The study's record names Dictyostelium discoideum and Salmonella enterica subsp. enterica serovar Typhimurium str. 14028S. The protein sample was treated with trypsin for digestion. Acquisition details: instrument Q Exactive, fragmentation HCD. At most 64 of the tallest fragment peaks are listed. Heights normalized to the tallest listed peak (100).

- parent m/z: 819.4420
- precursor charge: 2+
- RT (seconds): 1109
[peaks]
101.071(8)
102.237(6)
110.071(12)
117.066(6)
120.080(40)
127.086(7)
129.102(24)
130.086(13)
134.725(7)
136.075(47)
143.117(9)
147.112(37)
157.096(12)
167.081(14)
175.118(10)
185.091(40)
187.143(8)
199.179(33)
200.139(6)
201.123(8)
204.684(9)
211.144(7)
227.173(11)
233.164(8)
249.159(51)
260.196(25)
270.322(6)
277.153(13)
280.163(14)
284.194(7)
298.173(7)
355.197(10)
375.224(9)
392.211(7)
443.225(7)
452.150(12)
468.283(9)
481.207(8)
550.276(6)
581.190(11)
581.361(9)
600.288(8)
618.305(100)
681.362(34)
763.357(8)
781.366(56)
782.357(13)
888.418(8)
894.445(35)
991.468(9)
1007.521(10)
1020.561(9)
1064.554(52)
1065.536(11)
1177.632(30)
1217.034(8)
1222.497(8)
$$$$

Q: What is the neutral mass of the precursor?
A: First m/z − 1.00728, then × 2: 1636.869 Da.

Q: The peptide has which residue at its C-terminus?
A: The residue is lysine (K).

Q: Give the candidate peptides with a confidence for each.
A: LYPSLGLLYPEGTSK 0.99

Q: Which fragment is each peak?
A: [(618.305, "y6+"), (781.366, "y7+"), (1064.554, "y10+"), (249.159, "a2+"), (136.075, "imm Y"), (185.091, "internal PS"), (147.112, "y1+"), (894.445, "y8+"), (681.362, "y13++"), (199.179, "internal LL-CO"), (1177.632, "y11+"), (129.102, "y1-H2O+"), (167.081, "internal PS-H2O"), (280.163, "internal PSL-H2O"), (130.086, "y1-NH3+"), (277.153, "b2+"), (157.096, "internal PS-CO"), (227.173, "internal LL"), (1007.521, "y9+"), (355.197, "internal PSLG"), (1020.561, "b9+"), (581.361, "internal PSLGLL"), (201.123, "internal SL"), (600.288, "y6-H2O+"), (763.357, "y7-H2O+"), (284.194, "internal LGL"), (392.211, "y4+"), (298.173, "internal PSL"), (443.225, "b4-H2O+")]

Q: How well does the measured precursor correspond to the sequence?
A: Calc. m/z 819.4429, error -1.1 ppm.